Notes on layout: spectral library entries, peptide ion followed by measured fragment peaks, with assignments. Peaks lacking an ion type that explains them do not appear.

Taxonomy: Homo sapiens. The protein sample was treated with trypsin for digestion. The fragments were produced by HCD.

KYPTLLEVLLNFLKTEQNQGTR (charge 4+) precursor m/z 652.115
102.05: 13 <imm E>
120.08: 94 <imm F>
136.08: 43 <imm Y>
175.12: 35 <y1>
199.18: 14 <LL-CO internal>
213.16: 8 <VL internal>
215.14: 24 <TL internal>
227.17: 30 <LL internal>
228.13: 34 <LN internal>
233.16: 26 <FL-CO internal>
234.12: 29 <NF-CO internal>
243.13: 11 <LE internal>
261.16: 10 <FL internal>
262.12: 15 <NF internal>
312.19: 9 <PTL internal>
333.19: 15 <y3>
375.20: 30 <LNF internal>
461.24: 8 <y4>
488.28: 8 <LLNF internal>
531.27: 13 <y9(2+)>
554.31: 11 <PTLLE internal>
575.29: 26 <y5>
587.81: 9 <y10(2+)>
603.35: 23 <b5>
703.34: 14 <y6>
709.86: 12 <y12-NH3(2+)>
716.43: 13 <b6>
718.36: 9 <y12(2+)>
718.87: 12 <y12(2+) isotope>
774.90: 27 <y13(2+)>
814.37: 10 <y7-H2O>
831.44: 8 <y14(2+)>
832.38: 30 <y7>
845.48: 51 <b7>
915.42: 10 <y8-H2O>
933.43: 100 <y8>
944.53: 16 <b8>
945.52: 11 <y16(2+)>
1061.53: 53 <y9>
1174.60: 16 <y10>
ID confidence: 0.99

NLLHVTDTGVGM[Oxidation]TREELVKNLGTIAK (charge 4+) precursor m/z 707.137
102.06: 10 <imm E>
110.07: 62 <imm H>
129.10: 100 <y1-H2O>
130.09: 21 <y1-NH3>
147.11: 27 <y1>
157.13: 8 <IA-CO internal>
185.13: 6 <IA internal>
187.14: 34 <TI-CO internal>
197.13: 8 <TI-H2O internal>
200.14: 59 <a2>
201.12: 13 <y2-NH3>
209.14: 25 <HV-CO internal>
215.14: 12 <TI internal>
217.08: 7 <TD internal>
218.15: 26 <y2>
223.16: 8 <LH-CO internal>
228.13: 34 <b2>
237.14: 23 <HV internal>
243.13: 6 <EL internal>
251.15: 22 <LH internal>
331.23: 8 <y3>
341.22: 12 <b3>
350.22: 8 <LHV internal>
450.28: 7 <a4>
478.28: 18 <b4>
489.30: 15 <y5>
577.35: 12 <b5>
602.39: 11 <y6>
716.43: 27 <y7>
793.41: 7 <b7>
844.53: 10 <y8>
885.43: 6 <b16(2+)>
888.49: 7 <y16(2+)>
941.97: 8 <b17(2+)>
951.49: 9 <b9>
ID confidence: 0.99

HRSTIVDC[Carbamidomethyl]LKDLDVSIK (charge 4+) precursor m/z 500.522
110.07: 25 <imm H>
129.10: 100 <y1-H2O>
130.09: 35 <y1-NH3>
133.04: 11 <imm C(cam)>
147.11: 41 <y1>
260.20: 10 <y2>
298.17: 6 <b5(2+)>
344.14: 7 <DLD internal>
347.23: 10 <y3>
347.70: 9 <b6(2+)>
405.22: 16 <b7(2+)>
446.30: 11 <y4>
482.25: 16 <b4>
567.33: 10 <a5>
595.33: 21 <b5>
663.33: 7 <b11(2+)>
674.40: 8 <y6>
694.39: 7 <b6>
777.39: 12 <b13(2+)>
789.43: 12 <y7>
809.43: 17 <b7>
ID confidence: 0.99

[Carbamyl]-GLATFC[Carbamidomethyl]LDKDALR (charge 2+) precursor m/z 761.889
120.08: 49 <imm F>
157.13: 15 <LA-CO internal>
173.09: 13 <AT internal>
175.12: 66 <y1>
185.13: 32 <LA internal>
186.12: 11 <a2>
214.12: 100 <b2>
285.16: 64 <b3>
359.24: 37 <y3>
368.19: 34 <b4-H2O>
386.20: 24 <b4>
495.76: 21 <y8(2+)>
515.26: 14 <b5-H2O>
569.29: 40 <y9(2+)>
602.36: 33 <y5>
619.81: 45 <y10(2+)>
655.33: 38 <y11(2+)>
711.87: 14 <y12(2+)>
712.37: 15 <y12(2+) isotope>
717.39: 34 <y6>
752.88: 12 <parent-H2O(2+)>
753.38: 34 <parent-NH3(2+)>
830.47: 36 <y7>
990.50: 59 <y8>
1137.57: 65 <y9>
1238.62: 60 <y10>
1309.66: 15 <y11>
1310.66: 16 <y11 isotope>
ID confidence: 0.99